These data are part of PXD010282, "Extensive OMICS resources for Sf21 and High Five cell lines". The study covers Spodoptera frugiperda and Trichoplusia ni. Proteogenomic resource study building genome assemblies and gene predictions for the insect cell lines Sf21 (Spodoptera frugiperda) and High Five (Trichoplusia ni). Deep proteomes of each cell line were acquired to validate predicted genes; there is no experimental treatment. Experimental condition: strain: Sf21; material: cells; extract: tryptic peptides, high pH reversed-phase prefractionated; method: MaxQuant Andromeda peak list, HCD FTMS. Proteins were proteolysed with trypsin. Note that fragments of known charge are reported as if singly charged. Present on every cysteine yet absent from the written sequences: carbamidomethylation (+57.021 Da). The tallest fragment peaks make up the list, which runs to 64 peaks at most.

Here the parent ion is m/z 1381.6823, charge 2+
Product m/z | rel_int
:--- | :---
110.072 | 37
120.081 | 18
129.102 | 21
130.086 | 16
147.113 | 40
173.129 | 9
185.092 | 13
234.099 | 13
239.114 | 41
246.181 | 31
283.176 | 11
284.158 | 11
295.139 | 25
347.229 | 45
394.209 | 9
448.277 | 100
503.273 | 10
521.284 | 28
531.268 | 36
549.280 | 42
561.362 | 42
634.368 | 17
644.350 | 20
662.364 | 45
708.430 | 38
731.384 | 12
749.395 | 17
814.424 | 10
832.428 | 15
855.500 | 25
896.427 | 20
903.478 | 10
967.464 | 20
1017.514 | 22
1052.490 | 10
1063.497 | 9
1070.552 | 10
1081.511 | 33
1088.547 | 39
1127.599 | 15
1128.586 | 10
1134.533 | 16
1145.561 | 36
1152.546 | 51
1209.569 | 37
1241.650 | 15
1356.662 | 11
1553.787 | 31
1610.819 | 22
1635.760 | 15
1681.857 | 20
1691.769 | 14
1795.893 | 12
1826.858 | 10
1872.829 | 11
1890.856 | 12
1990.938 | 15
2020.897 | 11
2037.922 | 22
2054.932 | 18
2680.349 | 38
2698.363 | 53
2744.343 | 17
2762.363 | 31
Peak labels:
imm(H) 110.07
imm(F) 120.08
y1-18 129.10
y1-17 130.09
y1 147.11
b2 239.11
y2 246.18
y3 347.23
y4 448.28
a6 521.28
b6-18 531.27
b6 549.28
y5 561.36
a7 634.37
b7-18 644.35
b7 662.36
y6 708.43
b8-18 731.38
b8 749.40
y16-18^2 832.43
y7 855.50
b9 896.43
b10 967.46
b11-64 1017.51
b11-18 1063.50
b11 1081.51
b12-64 1088.55
b12-18 1134.53
b12 1152.55
b13 1209.57
y11 1241.65
b15-64 1356.66
y14 1553.79
y15 1610.82
b17 1635.76
y16 1681.86
y17 1795.89
b20-17 1890.86
b21-64 1990.94
b21-17 2037.92
b21 2054.93
precursor 2762.36
ID: HTGPGVLSM[Oxidation]ANAGPNTNGSQFFITTVK
Chance of being right: 0.99
Molecular formula: C120H188N34O39S; Error: +0.2 ppm; Share of listed intensity explained: 77%; Cleavages seen: 18 of 26; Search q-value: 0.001; Observed mass: 2761.350 Da; Order not fixed by the main ion series: H1-T2, G3-V6, P14-T16, G18-Q20